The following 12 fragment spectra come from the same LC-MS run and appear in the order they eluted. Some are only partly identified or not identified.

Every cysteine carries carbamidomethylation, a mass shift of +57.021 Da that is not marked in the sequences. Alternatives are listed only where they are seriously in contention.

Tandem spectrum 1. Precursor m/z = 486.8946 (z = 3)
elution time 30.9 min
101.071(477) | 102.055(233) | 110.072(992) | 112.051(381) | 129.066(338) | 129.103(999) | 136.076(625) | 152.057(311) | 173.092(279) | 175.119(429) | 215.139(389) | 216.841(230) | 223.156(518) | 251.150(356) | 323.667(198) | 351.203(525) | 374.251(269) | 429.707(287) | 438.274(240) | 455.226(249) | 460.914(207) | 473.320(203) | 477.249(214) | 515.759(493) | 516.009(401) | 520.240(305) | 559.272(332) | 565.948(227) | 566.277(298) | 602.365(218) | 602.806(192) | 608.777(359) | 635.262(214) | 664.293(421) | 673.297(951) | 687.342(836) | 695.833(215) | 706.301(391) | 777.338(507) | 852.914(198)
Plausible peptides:
1. LEEAE[-18.0106]KAADESER, probability 45%
2. LEE[-18.0106]AEKAADESER, probability 45%
Fragment matches, assuming the first:
m/z 673.297: y12(2+)
m/z 777.338: y7
m/z 175.119: y1
m/z 664.293: y12-H2O(2+)
m/z 706.301: y6
m/z 215.139: a2
m/z 608.777: y11(2+)
m/z 520.240: y4
m/z 102.055: E immonium
m/z 635.262: y5

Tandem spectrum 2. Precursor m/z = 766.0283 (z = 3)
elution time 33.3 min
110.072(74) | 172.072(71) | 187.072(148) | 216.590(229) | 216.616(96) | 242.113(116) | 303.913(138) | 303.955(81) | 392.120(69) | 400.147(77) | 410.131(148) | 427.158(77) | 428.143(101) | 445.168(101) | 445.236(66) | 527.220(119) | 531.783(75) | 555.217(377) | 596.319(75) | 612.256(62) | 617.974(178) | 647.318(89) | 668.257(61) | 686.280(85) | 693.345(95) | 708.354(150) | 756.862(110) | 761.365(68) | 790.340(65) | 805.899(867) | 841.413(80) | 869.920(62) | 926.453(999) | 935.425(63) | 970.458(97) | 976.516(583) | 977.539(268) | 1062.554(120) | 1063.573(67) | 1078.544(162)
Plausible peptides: unidentified

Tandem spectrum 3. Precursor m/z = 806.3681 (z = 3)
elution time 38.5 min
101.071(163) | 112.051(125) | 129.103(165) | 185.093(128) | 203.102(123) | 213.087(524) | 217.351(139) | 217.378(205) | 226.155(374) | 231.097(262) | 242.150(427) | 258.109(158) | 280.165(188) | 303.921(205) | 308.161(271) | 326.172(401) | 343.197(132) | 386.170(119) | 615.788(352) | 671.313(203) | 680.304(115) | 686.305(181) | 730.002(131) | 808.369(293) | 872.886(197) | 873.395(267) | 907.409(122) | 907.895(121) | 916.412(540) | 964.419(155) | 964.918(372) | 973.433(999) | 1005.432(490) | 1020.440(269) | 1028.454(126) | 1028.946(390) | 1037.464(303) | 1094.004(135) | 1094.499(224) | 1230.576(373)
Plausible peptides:
1. ETLQNSEQEQPKPNTGKDCVD, probability 90%
Fragment matches:
m/z 973.433: y17(2+)
m/z 916.412: y16(2+)
m/z 213.087: b2-H2O
m/z 1005.432: y9
m/z 242.150: int LQ
m/z 326.172: b3-H2O
m/z 1028.946: y18-NH3(2+)
m/z 226.155: int PK
m/z 1230.576: y11
m/z 964.918: y17-NH3(2+)
m/z 615.788: y11(2+)
m/z 1037.464: y18(2+)
m/z 808.369: y14(2+)
m/z 873.395: y15(2+) isotope
m/z 231.097: b2
m/z 1094.499: y19(2+) isotope
m/z 671.313: y12-NH3(2+)
m/z 872.886: y15(2+)
m/z 101.071: Q immonium
m/z 258.109: int EQ
m/z 964.419: y17-H2O(2+)
m/z 1094.004: y19(2+)
m/z 343.197: int TLQ
m/z 1028.454: y18-H2O(2+)
m/z 203.102: a2
m/z 907.409: y16-H2O(2+)
m/z 907.895: y16-NH3(2+)
m/z 386.170: int QEQ

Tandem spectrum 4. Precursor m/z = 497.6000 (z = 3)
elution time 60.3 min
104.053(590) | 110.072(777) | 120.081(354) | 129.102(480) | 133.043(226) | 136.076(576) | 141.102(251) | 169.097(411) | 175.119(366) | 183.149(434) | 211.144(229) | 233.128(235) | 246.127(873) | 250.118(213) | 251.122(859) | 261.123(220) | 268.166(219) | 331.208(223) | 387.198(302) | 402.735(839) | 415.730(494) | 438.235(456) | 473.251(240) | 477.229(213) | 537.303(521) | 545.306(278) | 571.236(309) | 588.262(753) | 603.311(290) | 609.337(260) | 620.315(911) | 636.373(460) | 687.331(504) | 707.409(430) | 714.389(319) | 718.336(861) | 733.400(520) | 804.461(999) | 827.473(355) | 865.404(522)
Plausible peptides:
1. KDESQVPAVVGFSK, probability 90%
Fragment matches:
m/z 804.461: y8
m/z 402.735: y8(2+)
m/z 588.262: b5
m/z 537.303: y5
m/z 687.331: b6
m/z 129.102: y1-H2O
m/z 636.373: y6
m/z 438.235: y4
m/z 707.409: y7
m/z 120.081: F immonium
m/z 571.236: b5-NH3
m/z 268.166: int VPA

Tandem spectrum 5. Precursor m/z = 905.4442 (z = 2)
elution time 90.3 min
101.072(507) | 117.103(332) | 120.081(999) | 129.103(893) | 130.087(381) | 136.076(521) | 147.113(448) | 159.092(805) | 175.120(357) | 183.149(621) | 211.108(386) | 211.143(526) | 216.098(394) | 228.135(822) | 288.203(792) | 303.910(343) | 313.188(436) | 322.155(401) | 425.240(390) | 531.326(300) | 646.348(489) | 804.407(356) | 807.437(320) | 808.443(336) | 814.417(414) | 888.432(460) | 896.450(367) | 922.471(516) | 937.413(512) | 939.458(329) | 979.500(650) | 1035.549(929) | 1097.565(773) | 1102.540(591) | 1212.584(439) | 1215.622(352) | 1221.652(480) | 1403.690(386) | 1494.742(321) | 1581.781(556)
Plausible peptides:
1. VQSGSESVIQEYVDLR via the M+1 peak, probability 90%
Fragment matches:
m/z 1035.549: y8
m/z 228.135: b2
m/z 288.203: y2
m/z 1581.781: y14
m/z 136.076: Y immonium
m/z 922.471: y7
m/z 101.072: Q immonium
m/z 1221.652: y10
m/z 211.108: b2-NH3
m/z 896.450: precursor-NH3(2+)
m/z 175.120: y1
m/z 1494.742: y13

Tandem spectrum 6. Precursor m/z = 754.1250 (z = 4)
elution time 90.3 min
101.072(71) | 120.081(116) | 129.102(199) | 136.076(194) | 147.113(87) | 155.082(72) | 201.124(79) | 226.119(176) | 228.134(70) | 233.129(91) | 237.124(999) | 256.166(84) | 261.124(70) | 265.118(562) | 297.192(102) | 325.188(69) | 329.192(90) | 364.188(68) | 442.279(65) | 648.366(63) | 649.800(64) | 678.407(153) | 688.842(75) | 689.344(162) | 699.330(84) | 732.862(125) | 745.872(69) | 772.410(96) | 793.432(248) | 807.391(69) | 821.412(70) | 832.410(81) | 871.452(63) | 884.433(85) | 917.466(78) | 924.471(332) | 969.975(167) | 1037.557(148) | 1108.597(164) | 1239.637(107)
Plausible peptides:
1. TYVGVVDGEKEGDSPQLMAIMN[+0.9840]HVLGPR, probability 90%
Fragment matches:
m/z 237.124: a2
m/z 265.118: b2
m/z 924.471: y8
m/z 793.432: y7
m/z 136.076: Y immonium
m/z 226.119: int PQ
m/z 1108.597: y10
m/z 678.407: y6
m/z 1037.557: y9
m/z 1239.637: y11
m/z 329.192: y3
m/z 256.166: int VGV
m/z 155.082: int GP
m/z 101.072: Q immonium
m/z 364.188: b3
m/z 442.279: y4

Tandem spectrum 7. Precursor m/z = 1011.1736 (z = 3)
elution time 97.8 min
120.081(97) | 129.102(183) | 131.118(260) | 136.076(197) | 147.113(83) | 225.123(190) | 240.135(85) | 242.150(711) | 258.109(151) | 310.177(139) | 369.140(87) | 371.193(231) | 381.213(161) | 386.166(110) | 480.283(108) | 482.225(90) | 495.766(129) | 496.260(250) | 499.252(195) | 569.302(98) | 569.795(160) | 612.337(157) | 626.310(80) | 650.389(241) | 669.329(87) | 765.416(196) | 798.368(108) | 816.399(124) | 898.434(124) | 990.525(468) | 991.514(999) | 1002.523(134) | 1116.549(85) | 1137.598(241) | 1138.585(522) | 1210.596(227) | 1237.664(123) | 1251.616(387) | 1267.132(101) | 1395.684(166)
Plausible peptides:
1. LQEQLGNDVVEKYDYVFPEN[+0.9840]GLVAYK, probability 99%
Fragment matches:
m/z 991.514: y9
m/z 242.150: b2
m/z 1138.585: y10
m/z 496.260: y9(2+)
m/z 650.389: y6
m/z 371.193: b3
m/z 1210.596: y21(2+)
m/z 136.076: Y immonium
m/z 765.416: y7
m/z 499.252: b4
m/z 225.123: b2-NH3
m/z 129.102: y1-H2O
m/z 1395.684: y24(2+)
m/z 381.213: y3
m/z 569.795: y10(2+)
m/z 612.337: b5
m/z 258.109: int QE
m/z 310.177: y2
m/z 816.399: b14(2+)
m/z 898.434: b8
m/z 386.166: int QEQ
m/z 480.283: y4
m/z 1267.132: y22(2+)
m/z 120.081: F immonium
m/z 482.225: b4-NH3
m/z 1116.549: y19-NH3(2+)
m/z 147.113: y1

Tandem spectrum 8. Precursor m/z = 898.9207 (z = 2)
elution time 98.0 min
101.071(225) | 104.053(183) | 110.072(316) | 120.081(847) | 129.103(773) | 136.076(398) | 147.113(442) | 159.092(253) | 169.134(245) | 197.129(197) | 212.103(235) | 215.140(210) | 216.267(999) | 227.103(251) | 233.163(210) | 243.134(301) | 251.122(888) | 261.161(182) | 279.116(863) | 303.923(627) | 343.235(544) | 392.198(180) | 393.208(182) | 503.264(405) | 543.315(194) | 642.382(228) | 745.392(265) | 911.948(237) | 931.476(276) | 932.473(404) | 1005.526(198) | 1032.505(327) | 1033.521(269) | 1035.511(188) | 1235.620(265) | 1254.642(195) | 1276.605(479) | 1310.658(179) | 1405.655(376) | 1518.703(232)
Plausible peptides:
1. MFLEN[+0.9840]ETWELCPVK, probability 95%
Fragment matches:
m/z 251.122: a2
m/z 279.116: b2
m/z 120.081: F immonium
m/z 129.103: y1-H2O
m/z 343.235: y3
m/z 1276.605: y10
m/z 147.113: y1
m/z 503.264: y4
m/z 1405.655: y11
m/z 1032.505: y8
m/z 243.134: int LE
m/z 931.476: y7
m/z 745.392: y6
m/z 159.092: W immonium
m/z 169.134: int PV-CO
m/z 1518.703: y12
m/z 233.163: int FL-CO
m/z 215.140: int LE-CO
m/z 197.129: int PV
m/z 104.053: M immonium
m/z 261.161: int FL
m/z 392.198: b3

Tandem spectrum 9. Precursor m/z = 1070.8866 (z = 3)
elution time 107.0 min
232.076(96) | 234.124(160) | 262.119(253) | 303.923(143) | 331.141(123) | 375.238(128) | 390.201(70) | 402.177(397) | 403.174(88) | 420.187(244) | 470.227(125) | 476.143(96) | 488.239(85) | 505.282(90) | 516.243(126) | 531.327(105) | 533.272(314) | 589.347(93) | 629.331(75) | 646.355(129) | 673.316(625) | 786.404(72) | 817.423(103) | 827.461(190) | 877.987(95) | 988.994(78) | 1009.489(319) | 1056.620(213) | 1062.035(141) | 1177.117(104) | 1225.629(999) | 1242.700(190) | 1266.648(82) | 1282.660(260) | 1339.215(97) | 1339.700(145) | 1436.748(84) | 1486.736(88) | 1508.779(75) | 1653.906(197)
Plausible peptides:
1. NFSAIINPPQACILAIGASEDKLIPADNEK via the M+1 peak, probability 85%
Fragment matches:
m/z 1225.629: y23(2+)
m/z 673.316: y6
m/z 402.177: b4-H2O
m/z 533.272: b5
m/z 1282.660: y24(2+)
m/z 262.119: b2
m/z 420.187: b4
m/z 234.124: a2
m/z 646.355: b6
m/z 516.243: b5-NH3
m/z 331.141: b3-H2O
m/z 1177.117: y22(2+)
m/z 1339.215: y25(2+)
m/z 232.076: int AC
m/z 505.282: y9-H2O(2+)
m/z 1486.736: y14
m/z 629.331: b6-NH3
m/z 786.404: y7
m/z 390.201: y3

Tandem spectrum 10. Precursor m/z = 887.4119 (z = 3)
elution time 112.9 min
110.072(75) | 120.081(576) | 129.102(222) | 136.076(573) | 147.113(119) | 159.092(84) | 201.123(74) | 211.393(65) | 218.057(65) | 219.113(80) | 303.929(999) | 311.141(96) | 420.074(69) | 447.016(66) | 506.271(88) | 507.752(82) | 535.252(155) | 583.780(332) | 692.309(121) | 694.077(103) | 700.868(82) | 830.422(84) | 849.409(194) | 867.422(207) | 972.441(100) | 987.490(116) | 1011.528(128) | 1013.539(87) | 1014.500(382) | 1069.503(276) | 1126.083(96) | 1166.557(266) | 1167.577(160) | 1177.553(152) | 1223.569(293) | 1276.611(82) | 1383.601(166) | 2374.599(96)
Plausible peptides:
1. DHISAETLFYVCGPPPMTDFFSK via the M+1 peak, probability 90%
Fragment matches:
m/z 120.081: F immonium
m/z 136.076: Y immonium
m/z 1014.500: b9
m/z 583.780: y10(2+)
m/z 1223.569: y11
m/z 1069.503: y9
m/z 1166.557: y10
m/z 129.102: y1-H2O
m/z 867.422: b8
m/z 849.409: b8-H2O
m/z 1383.601: y12
m/z 535.252: y9(2+)
m/z 1177.553: b10
m/z 692.309: y12(2+)
m/z 147.113: y1
m/z 972.441: y8
m/z 311.141: int FY
m/z 507.752: b9(2+)
m/z 1276.611: b11
m/z 110.072: H immonium
m/z 201.123: int IS
m/z 218.057: int CG

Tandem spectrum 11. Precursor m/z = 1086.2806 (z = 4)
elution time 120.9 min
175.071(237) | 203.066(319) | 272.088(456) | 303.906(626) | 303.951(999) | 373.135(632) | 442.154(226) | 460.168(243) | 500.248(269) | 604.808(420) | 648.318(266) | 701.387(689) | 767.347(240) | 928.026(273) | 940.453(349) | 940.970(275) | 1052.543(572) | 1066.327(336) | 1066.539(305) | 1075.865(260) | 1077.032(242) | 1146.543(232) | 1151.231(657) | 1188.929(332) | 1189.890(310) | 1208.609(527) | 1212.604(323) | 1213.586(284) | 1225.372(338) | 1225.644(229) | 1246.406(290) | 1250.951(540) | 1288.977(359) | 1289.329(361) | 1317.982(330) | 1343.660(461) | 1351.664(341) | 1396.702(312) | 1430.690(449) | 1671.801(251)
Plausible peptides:
1. DSSTSLDAIVEFLNYHNEVDIVGNIQATSPCLHPTDLQK via the M+1 peak, probability 65%
2. DSSTSLDAIVEFLNYHNEVDIVGN[+0.9840]IQATSPCLHPTDLQK, probability 10%
3. DSSTSLDAIVEFLN[+0.9840]YHNEVDIVGNIQATSPCLHPTDLQK, probability 5%
4. DSSTSLDAIVEFLNYHN[+0.9840]EVDIVGNIQATSPCLHPTDLQK, probability 5%
Fragment matches, assuming the first:
m/z 701.387: y6
m/z 1151.231: y30(3+)
m/z 373.135: b4-H2O
m/z 1250.951: y33(3+)
m/z 1208.609: y10
m/z 1343.660: y24(2+)
m/z 272.088: b3-H2O
m/z 604.808: y10(2+)
m/z 940.453: y17(2+)
m/z 1188.929: y31(3+)
m/z 1212.604: y32(3+)
m/z 203.066: b2
m/z 1396.702: y12
m/z 648.318: y11(2+)
m/z 460.168: b5-H2O
m/z 175.071: a2

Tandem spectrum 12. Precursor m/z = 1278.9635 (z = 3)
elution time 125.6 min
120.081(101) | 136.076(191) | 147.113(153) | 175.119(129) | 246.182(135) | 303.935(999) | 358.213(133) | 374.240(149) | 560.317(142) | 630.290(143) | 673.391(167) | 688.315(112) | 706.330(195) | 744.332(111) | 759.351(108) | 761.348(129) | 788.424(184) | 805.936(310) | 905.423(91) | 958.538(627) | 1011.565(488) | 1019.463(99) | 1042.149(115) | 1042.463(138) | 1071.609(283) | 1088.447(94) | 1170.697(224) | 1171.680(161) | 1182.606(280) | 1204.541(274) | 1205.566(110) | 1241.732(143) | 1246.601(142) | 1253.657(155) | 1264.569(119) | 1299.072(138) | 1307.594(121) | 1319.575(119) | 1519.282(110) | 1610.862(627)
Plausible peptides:
1. TMMQTLAQNPDFAAQMMVNVPLFAGNPQLQEQLR via the M+2 peak, probability 55%
Fragment matches:
m/z 1610.862: y14
m/z 1011.565: y8
m/z 805.936: y14(2+)
m/z 1182.606: y10
m/z 706.330: b6
m/z 1253.657: y11
m/z 630.290: int PDFAAQ
m/z 358.213: int PLF
m/z 175.119: y1
m/z 688.315: b6-H2O
m/z 759.351: b7-H2O
m/z 120.081: F immonium
m/z 1019.463: b9
m/z 905.423: b8

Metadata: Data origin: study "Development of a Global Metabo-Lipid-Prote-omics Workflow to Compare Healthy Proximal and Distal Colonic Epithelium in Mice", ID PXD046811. Organism of origin: Mus musculus. Experimental condition: genotype: wild type; health: healthy. Enzyme: trypsin. Recorded with HCD fragmentation (instrument: Q Exactive HF-X).